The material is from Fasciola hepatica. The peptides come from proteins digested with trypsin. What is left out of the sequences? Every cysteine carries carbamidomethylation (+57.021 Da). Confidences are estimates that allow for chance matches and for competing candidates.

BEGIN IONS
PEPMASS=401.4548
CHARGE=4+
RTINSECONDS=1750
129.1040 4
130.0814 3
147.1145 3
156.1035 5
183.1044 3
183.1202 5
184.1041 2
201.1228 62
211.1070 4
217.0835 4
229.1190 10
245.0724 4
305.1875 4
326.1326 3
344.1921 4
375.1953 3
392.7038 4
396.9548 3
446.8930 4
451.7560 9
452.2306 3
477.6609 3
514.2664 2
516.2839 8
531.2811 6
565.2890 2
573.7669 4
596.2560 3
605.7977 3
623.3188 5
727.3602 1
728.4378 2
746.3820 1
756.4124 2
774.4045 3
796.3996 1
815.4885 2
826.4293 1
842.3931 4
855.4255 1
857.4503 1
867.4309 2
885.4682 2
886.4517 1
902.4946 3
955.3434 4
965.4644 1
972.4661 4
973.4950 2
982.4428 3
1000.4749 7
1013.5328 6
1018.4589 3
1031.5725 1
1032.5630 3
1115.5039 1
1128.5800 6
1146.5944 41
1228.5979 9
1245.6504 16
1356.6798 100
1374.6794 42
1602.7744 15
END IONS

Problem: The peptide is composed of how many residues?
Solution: A total of 14 residues.

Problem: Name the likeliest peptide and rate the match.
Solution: DIEVDESKRPESAK (prob. 0.99)

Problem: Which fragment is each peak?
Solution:
1356.6798 y12-H2O
201.1228 a2
1374.6794 y12
1146.5944 y10
1245.6504 y11
229.1190 b2
451.7560 y8 2+
1228.5979 y11-NH3
516.2839 y9 2+
531.2811 y5
1013.5328 y9-H2O
1128.5800 y10-H2O
623.3188 y11 2+
211.1070 b2-H2O
217.0835 internal ES
344.1921 y6 2+
129.1040 y1-H2O
305.1875 y3
902.4946 y8
147.1145 y1
396.9548 precursor-H2O 4+
885.4682 y8-NH3
815.4885 y7
565.2890 y10-NH3 2+
1031.5725 y9